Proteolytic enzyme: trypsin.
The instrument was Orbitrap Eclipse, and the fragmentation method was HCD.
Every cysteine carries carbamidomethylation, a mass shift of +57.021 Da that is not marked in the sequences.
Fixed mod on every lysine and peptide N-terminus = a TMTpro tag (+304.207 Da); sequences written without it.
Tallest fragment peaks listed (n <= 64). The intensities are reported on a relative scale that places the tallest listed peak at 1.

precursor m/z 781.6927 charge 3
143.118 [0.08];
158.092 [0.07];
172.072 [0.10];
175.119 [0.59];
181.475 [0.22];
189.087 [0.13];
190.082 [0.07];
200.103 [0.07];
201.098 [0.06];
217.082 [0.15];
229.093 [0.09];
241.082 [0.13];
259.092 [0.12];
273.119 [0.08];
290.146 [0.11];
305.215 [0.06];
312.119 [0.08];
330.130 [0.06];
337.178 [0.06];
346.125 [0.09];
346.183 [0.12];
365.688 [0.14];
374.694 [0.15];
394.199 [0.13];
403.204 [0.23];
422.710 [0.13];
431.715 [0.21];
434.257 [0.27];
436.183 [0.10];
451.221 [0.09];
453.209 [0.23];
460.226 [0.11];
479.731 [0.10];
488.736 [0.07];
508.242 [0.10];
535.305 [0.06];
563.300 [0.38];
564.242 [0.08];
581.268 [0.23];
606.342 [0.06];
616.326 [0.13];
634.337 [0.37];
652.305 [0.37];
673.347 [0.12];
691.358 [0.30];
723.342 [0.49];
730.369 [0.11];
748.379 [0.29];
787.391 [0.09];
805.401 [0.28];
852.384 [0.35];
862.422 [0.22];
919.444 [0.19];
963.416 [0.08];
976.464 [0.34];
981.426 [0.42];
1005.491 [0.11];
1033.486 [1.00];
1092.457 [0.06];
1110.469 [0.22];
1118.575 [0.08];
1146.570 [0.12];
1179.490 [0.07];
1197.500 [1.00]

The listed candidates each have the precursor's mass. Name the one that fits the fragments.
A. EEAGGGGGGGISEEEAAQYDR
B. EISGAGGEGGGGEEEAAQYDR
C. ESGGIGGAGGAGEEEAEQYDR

EEAGGGGGGGISEEEAAQYDR (A).

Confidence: almost certain
Peaks accounted for:
158.092	y(1)-17
172.072	internal GGG
175.119	y(1)
189.087	internal SE-28
200.103	internal AQ
217.082	internal SE
229.093	internal GGGG
241.082	internal EE-18
259.092	internal EE
273.119	y(2)-17
290.146	y(2)
305.215	whole tag
312.119	internal EEA-18
330.130	internal EEA
346.125	internal SEE
434.257	b(1)
436.183	y(3)-17
453.209	y(3)
535.305	a(2)
563.300	b(2)
564.242	y(4)-17
581.268	y(4)
606.342	a(3)
616.326	b(3)-18
634.337	b(3)
652.305	y(5)
673.347	b(4)-18
691.358	b(4)
723.342	y(6)
730.369	b(5)-18
748.379	b(5)
787.391	b(6)-18
805.401	b(6)
852.384	y(7)
862.422	b(7)
919.444	b(8)
963.416	y(8)-18
976.464	b(9)
981.426	y(8)
1005.491	a(10)
1033.486	b(10)
1092.457	y(9)-18
1110.469	y(9)
1118.575	a(11)
1146.570	b(11)
1179.490	y(10)-18
1197.500	y(10)